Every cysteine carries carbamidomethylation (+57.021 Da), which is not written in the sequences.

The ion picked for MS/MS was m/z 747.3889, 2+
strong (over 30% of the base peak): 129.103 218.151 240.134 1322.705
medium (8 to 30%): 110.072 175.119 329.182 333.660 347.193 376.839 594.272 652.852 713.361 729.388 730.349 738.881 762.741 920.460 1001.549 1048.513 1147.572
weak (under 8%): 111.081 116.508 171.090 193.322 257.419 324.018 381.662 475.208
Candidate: GNPSHTNLVQVEKA - 99%
Chemical formula: C63H104N20O22
Mass error: -0.1 ppm
Intensity explained: 50%
Cleavages seen: 7 of 13
Observed mass: 1492.763 Da
Order not fixed by the main ion series: G1-N2, P3-H5, N7-V9, K13-A14
Ion assignments:
immonium H	110.07
y(2)	218.15
y(3)-H2O	329.18
y(3)	347.19
b(5)-H2O	475.21
b(6)	594.27
y(12)-H2O²⁺	652.85
precursor-NH3²⁺	738.88
b(9)	920.46
y(9)	1001.55
b(10)	1048.51
b(11)	1147.57
y(12)	1322.71

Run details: Sample source (organism): Enterobacter cloacae. The sample: strain: ATCC 23355; material: cell lysate; extract: streptavidin enrichment of click-labelled proteins. Digestion: trypsin. Measurements were performed with Q Exactive Plus as the instrument. Peaks come from MaxQuant's processed lists, in which most multiply charged fragments are given as 1+.